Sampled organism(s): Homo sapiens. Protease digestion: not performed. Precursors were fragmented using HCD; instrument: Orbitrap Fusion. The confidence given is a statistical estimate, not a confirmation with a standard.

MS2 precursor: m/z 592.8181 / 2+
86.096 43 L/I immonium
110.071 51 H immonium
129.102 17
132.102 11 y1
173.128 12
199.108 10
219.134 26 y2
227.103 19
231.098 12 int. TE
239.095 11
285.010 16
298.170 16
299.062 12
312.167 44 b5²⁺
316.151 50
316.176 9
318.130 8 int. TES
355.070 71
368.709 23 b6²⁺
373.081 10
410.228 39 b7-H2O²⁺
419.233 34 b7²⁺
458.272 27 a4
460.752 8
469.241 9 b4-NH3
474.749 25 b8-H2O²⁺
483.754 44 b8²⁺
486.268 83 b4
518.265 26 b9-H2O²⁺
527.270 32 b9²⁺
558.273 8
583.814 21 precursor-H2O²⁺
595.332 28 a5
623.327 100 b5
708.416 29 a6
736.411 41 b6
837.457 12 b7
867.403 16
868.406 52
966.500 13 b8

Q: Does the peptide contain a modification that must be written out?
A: No.

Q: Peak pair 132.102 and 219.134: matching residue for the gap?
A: Subtraction gives 87.032, which matches the residue mass of serine (S) (87.032).

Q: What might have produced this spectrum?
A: RLSEHLTESI (99%)

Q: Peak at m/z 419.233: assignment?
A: The ion b7²⁺ gives the peak at m/z 419.233; it corresponds to the first 7 residues (RLSEHLT), charge 2+.